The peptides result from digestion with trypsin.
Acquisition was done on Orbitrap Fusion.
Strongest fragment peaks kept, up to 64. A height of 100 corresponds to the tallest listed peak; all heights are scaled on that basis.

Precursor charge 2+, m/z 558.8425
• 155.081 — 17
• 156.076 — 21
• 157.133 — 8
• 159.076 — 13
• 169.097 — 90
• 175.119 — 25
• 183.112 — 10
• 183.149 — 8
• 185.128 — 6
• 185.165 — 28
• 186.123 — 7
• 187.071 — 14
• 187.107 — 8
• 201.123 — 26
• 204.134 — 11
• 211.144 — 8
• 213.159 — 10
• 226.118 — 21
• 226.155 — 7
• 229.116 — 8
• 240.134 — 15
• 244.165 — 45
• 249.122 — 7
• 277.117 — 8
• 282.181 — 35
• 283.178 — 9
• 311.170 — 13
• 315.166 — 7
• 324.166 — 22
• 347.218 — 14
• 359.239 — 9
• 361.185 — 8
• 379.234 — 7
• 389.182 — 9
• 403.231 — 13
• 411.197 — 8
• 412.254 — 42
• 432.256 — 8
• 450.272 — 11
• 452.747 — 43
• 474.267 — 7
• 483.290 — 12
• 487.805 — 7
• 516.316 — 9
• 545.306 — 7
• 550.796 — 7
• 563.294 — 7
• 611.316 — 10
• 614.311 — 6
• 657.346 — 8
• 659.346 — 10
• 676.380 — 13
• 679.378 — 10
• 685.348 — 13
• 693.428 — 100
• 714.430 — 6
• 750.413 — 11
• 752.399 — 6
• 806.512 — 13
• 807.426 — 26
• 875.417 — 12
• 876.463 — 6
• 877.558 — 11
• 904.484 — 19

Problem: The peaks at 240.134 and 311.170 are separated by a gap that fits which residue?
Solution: The spacing comes out at 71.036. That corresponds to alanine (A), residue mass 71.037.

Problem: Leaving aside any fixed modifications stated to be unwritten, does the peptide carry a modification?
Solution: No modifications to list.

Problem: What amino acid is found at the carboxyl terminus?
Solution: K, lysine.

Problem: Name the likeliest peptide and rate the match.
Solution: AAPALPLAPAPK
Probability correct: 99%

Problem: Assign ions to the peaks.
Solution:
244.165 y2
412.254 y4
483.290 y5
693.428 y7
347.218 y7++
806.512 y8
487.805 y10++
240.134 b3
311.170 b4
226.155 y2-H2O
283.178 a4
282.181 internal PAL
379.234 internal PALP
450.272 internal PLAPA

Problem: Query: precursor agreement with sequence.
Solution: Theoretical m/z = 558.8424, thus error = +0.1 ppm.

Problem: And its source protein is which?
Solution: Uncharacterized protein (SPO1978, Q5LRZ2, Ruegeria pomeroyi), residues 370 to 381.